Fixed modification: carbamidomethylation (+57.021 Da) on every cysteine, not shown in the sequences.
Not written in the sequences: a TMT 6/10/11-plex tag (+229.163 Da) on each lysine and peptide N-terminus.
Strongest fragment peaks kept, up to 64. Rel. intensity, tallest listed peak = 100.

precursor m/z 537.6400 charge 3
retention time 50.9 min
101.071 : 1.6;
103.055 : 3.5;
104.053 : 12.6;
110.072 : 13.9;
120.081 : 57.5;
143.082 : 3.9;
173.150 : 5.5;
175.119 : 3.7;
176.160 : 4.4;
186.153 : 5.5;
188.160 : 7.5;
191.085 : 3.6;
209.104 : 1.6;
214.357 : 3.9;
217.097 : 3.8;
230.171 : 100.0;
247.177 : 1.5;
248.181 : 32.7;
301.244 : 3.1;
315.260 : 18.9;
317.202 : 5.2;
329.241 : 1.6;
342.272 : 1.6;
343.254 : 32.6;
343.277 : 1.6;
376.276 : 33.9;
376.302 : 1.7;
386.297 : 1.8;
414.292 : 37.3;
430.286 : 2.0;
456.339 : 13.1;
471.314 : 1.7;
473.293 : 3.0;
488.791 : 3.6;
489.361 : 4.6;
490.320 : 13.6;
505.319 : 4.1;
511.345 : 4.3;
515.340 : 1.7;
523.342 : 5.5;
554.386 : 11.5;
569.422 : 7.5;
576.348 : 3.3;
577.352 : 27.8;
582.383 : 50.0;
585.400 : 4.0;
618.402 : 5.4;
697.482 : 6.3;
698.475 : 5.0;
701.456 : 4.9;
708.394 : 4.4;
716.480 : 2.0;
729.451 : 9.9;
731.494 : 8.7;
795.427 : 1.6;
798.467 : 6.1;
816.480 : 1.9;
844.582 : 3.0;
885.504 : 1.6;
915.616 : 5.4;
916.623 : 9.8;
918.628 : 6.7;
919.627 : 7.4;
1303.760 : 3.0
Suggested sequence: IAPAFSSMSNK (near certain, 99%)
Mods: only the fixed ones | Calculated monoisotopic mass: 1609.8904 Da | Mass error: +4.8 ppm | Protein: Thioredoxin-like protein 1 (Txnl1, Q8CDN6) | Organism: Mus musculus | Precursor neutral mass: 1609.898 Da | Stretches of unproven order: none
Fragment assignments: [(230.171, "whole tag"), (120.081, "imm F"), (582.383, "b4"), (414.292, "b2"), (376.276, "y1"), (343.254, "b1"), (577.352, "y3"), (315.260, "a1"), (490.320, "y2"), (104.053, "imm M"), (554.386, "a4"), (729.451, "b5"), (798.467, "b6-H2O"), (701.456, "a5"), (708.394, "y4"), (511.345, "b3"), (473.293, "y2-NH3"), (816.480, "b6"), (386.297, "a2"), (795.427, "y5"), (885.504, "b7-H2O")]

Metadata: Species of origin: Mus musculus. Sample details: material: skeletal muscle. Proteins were cut into peptides with trypsin. Spectra were acquired on Q Exactive HF.